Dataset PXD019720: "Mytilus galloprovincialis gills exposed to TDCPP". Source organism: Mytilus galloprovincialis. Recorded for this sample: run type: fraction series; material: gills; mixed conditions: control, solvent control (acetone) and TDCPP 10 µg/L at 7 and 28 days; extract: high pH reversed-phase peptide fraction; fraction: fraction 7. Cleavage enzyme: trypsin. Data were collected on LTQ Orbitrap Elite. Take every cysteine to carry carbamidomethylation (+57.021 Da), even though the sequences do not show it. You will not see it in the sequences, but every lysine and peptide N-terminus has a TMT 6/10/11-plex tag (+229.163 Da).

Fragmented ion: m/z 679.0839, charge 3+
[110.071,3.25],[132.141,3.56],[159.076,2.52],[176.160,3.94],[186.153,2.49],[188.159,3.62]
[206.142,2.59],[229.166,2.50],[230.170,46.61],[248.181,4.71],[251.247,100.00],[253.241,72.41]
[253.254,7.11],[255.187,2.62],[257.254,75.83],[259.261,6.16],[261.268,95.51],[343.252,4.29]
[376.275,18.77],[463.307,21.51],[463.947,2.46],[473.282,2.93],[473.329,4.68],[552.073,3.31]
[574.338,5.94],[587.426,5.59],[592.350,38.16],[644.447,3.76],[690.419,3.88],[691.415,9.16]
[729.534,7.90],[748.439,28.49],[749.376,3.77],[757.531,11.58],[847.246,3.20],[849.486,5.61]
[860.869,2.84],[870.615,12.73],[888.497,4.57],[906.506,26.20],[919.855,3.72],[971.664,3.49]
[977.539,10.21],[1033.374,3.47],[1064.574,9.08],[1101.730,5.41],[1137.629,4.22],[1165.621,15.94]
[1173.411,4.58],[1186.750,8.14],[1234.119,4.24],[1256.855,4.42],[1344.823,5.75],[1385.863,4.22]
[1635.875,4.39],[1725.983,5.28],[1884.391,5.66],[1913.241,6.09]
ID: KGILTSAGTGVESK (99%)
Elemental formula: C81[13C]12H162N19[15N]3O27 | Calculated monoisotopic mass: 2034.2293 Da | Cleavages seen: 13 of 13 | Source protein: Echinoderm microtubule-associated protein-like 6 (MGAL_10B049191, A0A8B6BJR3) | Residues: 1403-1416 | Taxon: Mytilus galloprovincialis | Observed mass: 2034.230 Da | Residues the ladder does not order: none
Fragment matches: 230.170 [cleaved tag], 376.275 [y1], 463.307 [y2], 574.338 [y3-H2O], 587.426 [b1], 592.350 [y3], 644.447 [b2], 691.415 [y4], 729.534 [a3], 748.439 [y5], 757.531 [b3], 849.486 [y6], 870.615 [b4], 888.497 [y7-H2O], 906.506 [y7], 971.664 [b5], 977.539 [y8], 1064.574 [y9], 1165.621 [y10], 1186.750 [b8], 1344.823 [b10]